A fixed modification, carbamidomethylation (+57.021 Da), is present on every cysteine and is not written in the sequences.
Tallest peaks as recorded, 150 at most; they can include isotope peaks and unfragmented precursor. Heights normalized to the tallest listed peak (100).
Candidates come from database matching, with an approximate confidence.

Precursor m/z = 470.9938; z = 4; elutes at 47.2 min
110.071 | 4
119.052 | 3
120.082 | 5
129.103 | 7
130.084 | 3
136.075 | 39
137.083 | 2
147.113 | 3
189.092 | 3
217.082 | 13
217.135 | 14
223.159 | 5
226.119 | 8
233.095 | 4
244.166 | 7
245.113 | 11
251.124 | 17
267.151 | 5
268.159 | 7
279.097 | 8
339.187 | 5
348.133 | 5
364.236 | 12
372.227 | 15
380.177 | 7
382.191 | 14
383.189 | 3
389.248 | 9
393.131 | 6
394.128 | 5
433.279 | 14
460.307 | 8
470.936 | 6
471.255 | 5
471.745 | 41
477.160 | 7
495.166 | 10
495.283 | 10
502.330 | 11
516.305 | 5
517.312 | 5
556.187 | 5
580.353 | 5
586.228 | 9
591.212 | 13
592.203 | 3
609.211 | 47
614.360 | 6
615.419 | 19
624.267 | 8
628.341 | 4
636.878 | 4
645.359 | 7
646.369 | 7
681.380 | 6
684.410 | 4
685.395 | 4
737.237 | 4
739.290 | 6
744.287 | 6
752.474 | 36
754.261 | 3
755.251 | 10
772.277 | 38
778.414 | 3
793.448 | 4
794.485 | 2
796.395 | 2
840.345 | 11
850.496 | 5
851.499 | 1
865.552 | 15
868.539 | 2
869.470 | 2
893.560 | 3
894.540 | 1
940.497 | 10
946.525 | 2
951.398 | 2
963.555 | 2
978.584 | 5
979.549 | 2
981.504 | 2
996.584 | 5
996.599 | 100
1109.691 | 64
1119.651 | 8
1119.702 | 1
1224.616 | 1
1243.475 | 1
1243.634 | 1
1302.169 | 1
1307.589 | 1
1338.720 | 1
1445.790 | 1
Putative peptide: TDYDNYIMIHLINKK
Assignment confidence: 0.99
Molecular formula: C85H133N21O25S; Monoisotopic mass: 1879.9502 Da; Precursor error: -2.2 ppm; Share of listed intensity explained: 59%; Backbone bonds with an ion: 11 of 14; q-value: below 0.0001; Precursor neutral mass: 1879.946 Da
Annotation:
- 110.07: Imm-H
- 129.10: y1-H2O
- 130.08: y1-NH3
- 136.08: Imm-Y
- 147.11: y1
- 217.08: b2
- 279.10: int. DY
- 364.24: int. IHL
- 372.23: y3-NH3
- 382.19: int. MIH
- 389.25: y3
- 433.28: y7(2+)
- 477.16: b4-H2O
- 495.17: b4
- 502.33: y4
- 591.21: b5-H2O
- 609.21: b5
- 615.42: y5
- 636.88: y10(2+)
- 685.40: y11-NH3(2+)
- 752.47: y6
- 754.26: b6-H2O
- 755.25: b6-NH3
- 772.28: b6
- 865.55: y7
- 996.60: y8
- 1109.69: y9

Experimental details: The peptides come from proteins digested with trypsin.